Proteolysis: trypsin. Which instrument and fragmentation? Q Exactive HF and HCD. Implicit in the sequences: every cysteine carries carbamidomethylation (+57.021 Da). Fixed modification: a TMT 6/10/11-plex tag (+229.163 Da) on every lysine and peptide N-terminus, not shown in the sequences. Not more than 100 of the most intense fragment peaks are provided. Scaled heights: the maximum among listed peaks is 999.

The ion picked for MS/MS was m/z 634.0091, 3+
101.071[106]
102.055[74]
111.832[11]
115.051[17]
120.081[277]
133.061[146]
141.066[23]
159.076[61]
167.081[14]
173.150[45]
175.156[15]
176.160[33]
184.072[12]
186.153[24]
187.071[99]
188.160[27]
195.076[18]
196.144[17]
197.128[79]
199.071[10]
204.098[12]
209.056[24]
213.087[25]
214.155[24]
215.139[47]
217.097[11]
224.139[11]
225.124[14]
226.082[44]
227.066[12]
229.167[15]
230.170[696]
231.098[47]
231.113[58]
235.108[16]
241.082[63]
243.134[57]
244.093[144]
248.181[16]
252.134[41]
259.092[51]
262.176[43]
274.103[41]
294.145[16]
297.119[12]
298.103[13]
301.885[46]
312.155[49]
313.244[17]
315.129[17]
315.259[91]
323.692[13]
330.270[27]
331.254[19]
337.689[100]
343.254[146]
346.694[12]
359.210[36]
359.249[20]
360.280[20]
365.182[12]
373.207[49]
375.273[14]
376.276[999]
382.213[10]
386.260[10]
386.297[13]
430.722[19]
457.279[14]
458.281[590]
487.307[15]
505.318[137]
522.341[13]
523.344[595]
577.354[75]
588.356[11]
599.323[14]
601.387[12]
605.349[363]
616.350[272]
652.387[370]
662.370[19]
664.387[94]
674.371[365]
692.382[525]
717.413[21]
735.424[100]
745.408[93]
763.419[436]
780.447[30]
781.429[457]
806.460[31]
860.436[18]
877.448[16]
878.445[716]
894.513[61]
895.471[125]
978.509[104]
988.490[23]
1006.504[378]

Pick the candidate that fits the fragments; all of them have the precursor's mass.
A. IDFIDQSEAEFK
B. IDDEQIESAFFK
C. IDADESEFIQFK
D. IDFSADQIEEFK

Option D. b and y ions with a match: 7 for A, 5 for B, 6 for C and 13 for D.

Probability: 0.99
Peak labels: 101.071 is imm(Q); 102.055 is imm(E); 120.081 is imm(F); 141.066 is int SA-H2O; 159.076 is int SA; 187.071 is int AD; 215.139 is int IE-CO; 217.097 is int FS-H2O; 225.124 is int IE-H2O; 230.170 is intact tag; 231.098 is int EE-CO; 235.108 is int FS; 241.082 is int EE-H2O; 243.134 is int IE; 244.093 is int DQ; 259.092 is int EE; 262.176 is y2++; 274.103 is int SAD; 315.129 is int ADQ; 315.259 is a1; 343.254 is b1; 359.249 is y1-NH3; 376.276 is y1; 382.213 is y4-H2O++; 458.281 is b2; 523.344 is y2; 577.354 is a3; 605.349 is b3; 652.387 is y3; 664.387 is a4; 674.371 is b4-H2O; 692.382 is b4; 735.424 is a5; 745.408 is b5-H2O; 763.419 is b5; 781.429 is y4; 860.436 is b6-H2O; 878.445 is b6; 894.513 is y5; 978.509 is a7; 988.490 is b7-H2O; 1006.504 is b7